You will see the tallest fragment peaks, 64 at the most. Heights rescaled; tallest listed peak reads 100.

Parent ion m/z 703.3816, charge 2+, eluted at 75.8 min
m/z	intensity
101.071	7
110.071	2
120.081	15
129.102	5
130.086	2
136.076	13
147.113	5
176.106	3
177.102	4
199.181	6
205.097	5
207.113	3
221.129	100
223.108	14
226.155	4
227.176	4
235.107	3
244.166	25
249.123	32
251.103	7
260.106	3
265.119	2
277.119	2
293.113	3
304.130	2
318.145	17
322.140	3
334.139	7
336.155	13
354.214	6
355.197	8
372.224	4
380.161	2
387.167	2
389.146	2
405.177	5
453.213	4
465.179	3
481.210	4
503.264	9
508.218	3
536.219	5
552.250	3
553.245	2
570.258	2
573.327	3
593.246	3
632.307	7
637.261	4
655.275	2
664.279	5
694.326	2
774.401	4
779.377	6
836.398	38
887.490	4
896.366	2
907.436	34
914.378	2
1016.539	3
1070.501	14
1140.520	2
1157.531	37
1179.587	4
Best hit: LLYELSNPEISK
Confidence: good
Modified residues: none | Error: -1.0 ppm | Bonds covered: 6 of 11 | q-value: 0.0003
Marked peaks:
| m/z | ion |
|---|---|
| 129.102 | y1-18 |
| 130.086 | y1-17 |
| 136.076 | immonium Y |
| 147.113 | y1 |
| 199.181 | a2 |
| 227.176 | b2 |
| 372.224 | b3-18 |
| 573.327 | y5 |
| 774.401 | y7 |
| 887.490 | y8 |
| 1016.539 | y9 |
| 1179.587 | y10 |

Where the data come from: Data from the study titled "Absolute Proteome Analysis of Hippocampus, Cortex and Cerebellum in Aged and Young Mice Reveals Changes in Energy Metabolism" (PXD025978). Organism: Mus musculus. Sample conditions: strain: C57BL/10J; extract: SDS lysate, MED FASP LysC and trypsin digest. The protease used was trypsin. Measured on Q Exactive HF (HCD).